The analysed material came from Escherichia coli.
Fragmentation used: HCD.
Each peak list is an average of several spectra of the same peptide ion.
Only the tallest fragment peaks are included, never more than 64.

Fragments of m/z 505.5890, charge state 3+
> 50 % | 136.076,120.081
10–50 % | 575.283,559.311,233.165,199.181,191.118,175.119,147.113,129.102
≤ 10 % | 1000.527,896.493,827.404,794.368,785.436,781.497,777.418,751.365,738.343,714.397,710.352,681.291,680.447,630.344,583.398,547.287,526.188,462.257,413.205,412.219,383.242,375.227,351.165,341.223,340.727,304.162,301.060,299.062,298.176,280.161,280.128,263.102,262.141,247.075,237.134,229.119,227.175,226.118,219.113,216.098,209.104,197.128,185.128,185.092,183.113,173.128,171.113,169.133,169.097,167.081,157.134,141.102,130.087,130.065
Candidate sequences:
* PVTGGYYFAPSLDK 99%
Matched intensity: 63%; Bond coverage: 11 of 13; Taxon: Escherichia coli; Order taken from the database: P1-V2
Annotated peaks:
immonium F	120.08
y1-18	129.10
y1-17	130.09
immonium Y	136.08
internal AP-28	141.10
y1	147.11
internal PS-18	167.08
internal AP	169.10
a2	169.13
internal PS	185.09
internal FA-28	191.12
b2	197.13
internal TGG	216.10
internal FA	219.11
internal LD	229.12
y2	262.14
y5(2+)	280.16
b3	298.18
y3	375.23
b5	412.22
internal PSLD	413.21
y4	462.26
a6	547.29
y5	559.31
b6	575.28
y6	630.34
a7	710.35
b7	738.34
y7	777.42